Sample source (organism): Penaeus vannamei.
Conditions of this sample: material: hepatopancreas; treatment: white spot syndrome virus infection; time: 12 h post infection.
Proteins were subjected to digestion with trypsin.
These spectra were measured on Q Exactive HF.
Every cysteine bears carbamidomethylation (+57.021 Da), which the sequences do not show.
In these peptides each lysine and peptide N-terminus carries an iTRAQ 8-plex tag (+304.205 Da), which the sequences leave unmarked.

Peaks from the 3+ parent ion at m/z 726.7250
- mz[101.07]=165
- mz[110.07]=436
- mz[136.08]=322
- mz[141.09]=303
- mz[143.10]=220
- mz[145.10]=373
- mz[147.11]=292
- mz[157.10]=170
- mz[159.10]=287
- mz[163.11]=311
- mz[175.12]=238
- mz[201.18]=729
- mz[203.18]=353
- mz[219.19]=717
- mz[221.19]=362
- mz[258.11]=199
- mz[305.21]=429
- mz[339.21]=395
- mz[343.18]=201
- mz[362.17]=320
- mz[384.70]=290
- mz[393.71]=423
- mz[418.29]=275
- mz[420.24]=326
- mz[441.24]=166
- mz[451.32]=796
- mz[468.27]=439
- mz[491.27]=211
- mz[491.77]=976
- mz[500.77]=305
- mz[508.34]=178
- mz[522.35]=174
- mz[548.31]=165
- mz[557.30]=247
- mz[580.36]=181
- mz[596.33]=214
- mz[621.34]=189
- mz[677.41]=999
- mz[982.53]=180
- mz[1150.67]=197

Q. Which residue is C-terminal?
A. K, lysine.

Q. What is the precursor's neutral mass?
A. 2177.153 Da, calculated as (m/z − 1.00728) × 3.

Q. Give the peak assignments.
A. [(451.32, "y1+"), (580.36, "y2+"), (677.41, "y3+"), (339.21, "y3++"), (420.24, "b1+"), (557.30, "b2+"), (343.18, "b3++"), (393.71, "b4++"), (500.77, "b6++"), (621.34, "b8++"), (384.70, "b4-H2O++"), (441.24, "b5-H2O++"), (982.53, "b6-H2O+"), (491.77, "b6-H2O++"), (548.31, "b7-H2O++"), (258.11, "int(QE)"), (101.07, "imm Q"), (110.07, "imm H")]

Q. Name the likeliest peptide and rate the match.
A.
#1 DHQTITIQEMPEK, probability 99%

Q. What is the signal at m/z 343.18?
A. Ion b3++ is the peak at m/z 343.18: the first 3 residues (DHQ), charge 2+.

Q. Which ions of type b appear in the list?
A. b1, b2, b3, b4, b6 and b8.